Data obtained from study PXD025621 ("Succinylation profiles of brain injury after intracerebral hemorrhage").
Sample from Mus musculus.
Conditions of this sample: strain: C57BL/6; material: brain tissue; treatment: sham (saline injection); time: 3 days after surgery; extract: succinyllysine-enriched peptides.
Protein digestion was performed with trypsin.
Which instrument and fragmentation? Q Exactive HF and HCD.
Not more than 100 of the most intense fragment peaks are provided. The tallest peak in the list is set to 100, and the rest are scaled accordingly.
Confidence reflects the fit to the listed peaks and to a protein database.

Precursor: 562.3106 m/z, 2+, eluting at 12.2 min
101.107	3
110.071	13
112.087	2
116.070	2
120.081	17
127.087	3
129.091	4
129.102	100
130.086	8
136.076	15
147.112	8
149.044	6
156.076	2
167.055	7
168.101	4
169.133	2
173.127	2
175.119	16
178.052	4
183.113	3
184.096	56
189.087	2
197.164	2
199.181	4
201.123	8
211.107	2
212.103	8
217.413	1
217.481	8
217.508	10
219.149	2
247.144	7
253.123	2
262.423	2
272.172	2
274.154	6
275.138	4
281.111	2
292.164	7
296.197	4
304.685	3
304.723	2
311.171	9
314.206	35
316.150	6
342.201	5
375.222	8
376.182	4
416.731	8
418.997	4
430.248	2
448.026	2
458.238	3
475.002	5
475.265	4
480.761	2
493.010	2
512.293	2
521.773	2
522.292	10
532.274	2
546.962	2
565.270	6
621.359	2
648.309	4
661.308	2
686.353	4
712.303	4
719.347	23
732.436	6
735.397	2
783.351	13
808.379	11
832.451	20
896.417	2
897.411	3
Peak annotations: a1 at 101.107; F immonium at 120.081; y1-H2O at 129.102; y1-NH3 at 130.086; Y immonium at 136.076; y1 at 147.112; b2-H2O at 274.154; b2-NH3 at 275.138; b2 at 292.164; int. PNV at 311.171; y2 at 375.222; y6^2+ at 416.731; int. PNVF at 458.238; y3 at 522.292; y4 at 621.359; int. PNVFK[Succinyl] at 686.353; y5 at 735.397; y6 at 832.451
First choice: KYPNVFK[Succinyl]K (confidence 99%)
Monoisotopic mass: 1122.6073 Da
Bonds covered: 6 of 7
From protein: S-adenosylhomocysteine hydrolase-like protein 1 (Ahcyl1, Q80SW1)
Protein positions: 240-247
Neutral mass: 1122.607 Da
Order not fixed by the main ion series: K1-Y2